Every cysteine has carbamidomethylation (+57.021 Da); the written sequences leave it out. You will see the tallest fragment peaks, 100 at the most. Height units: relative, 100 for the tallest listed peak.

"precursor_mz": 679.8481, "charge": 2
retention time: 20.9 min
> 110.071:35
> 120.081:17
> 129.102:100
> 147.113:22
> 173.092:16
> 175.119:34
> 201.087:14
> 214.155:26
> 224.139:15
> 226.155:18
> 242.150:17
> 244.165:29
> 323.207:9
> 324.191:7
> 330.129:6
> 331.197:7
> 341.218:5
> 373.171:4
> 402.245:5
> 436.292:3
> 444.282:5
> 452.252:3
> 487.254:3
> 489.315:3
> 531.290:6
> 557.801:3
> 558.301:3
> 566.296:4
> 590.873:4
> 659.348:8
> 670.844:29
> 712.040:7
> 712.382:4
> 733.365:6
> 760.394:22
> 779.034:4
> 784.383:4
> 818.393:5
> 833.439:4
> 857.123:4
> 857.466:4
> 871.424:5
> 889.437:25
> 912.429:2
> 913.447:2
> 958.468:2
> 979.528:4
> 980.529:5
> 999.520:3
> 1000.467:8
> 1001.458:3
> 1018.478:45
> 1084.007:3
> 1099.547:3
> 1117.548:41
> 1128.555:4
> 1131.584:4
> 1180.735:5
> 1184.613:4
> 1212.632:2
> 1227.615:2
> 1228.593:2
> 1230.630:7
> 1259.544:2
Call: QLVEETQEQVR (prob. 99%)
Modified residues: none | Share of listed intensity explained: 46% | Organism: Homo sapiens | Residues the ladder does not order: Q9-V10
Annotation:
* 175.119 = y1
* 402.245 = y3
* 531.290 = y4
* 659.348 = y5
* 760.394 = y6
* 889.437 = y7
* 1018.478 = y8
* 1117.548 = y9
* 1230.630 = y10
* 242.150 = b2
* 341.218 = b3
* 871.424 = y7-H2O
* 1000.467 = y8-H2O
* 1001.458 = y8-NH3
* 1099.547 = y9-H2O
* 224.139 = b2-H2O
* 323.207 = b3-H2O
* 324.191 = b3-NH3
* 452.252 = b4-H2O
* 214.155 = a2
* 670.844 = prec-H2O^2

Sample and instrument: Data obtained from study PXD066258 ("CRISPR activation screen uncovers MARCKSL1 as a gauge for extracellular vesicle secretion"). The sample under study is from Homo sapiens. The sample was digested using trypsin. Which fragmentation method? HCD.